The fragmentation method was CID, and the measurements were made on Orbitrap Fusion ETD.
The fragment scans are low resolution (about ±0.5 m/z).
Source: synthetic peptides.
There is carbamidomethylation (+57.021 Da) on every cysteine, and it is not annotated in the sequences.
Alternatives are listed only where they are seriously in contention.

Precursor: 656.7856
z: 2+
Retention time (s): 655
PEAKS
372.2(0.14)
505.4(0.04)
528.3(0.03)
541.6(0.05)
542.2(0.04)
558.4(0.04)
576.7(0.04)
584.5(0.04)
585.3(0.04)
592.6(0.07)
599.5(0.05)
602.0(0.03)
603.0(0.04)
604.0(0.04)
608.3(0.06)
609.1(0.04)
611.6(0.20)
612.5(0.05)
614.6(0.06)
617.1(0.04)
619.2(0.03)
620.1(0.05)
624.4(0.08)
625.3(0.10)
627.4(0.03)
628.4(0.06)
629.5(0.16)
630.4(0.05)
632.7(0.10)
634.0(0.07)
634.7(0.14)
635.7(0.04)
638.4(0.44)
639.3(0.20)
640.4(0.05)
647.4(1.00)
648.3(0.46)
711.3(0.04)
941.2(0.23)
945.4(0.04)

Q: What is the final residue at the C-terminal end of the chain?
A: K (lysine).

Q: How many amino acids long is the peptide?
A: It has 11 residues.

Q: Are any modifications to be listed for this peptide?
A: No, nothing to report.

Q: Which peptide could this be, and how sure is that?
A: {"DDHSEELDPQK": "very high, 98%"}

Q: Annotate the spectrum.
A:
- 647.4: p-H2O²⁺
- 941.2: b8
- 372.2: y3
- 945.4: y8
- 711.3: y6-H2O

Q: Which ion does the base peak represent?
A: m/z 647.4 corresponds to p-H2O²⁺, i.e. the whole peptide after loss of water.

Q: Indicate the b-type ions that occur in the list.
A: b8.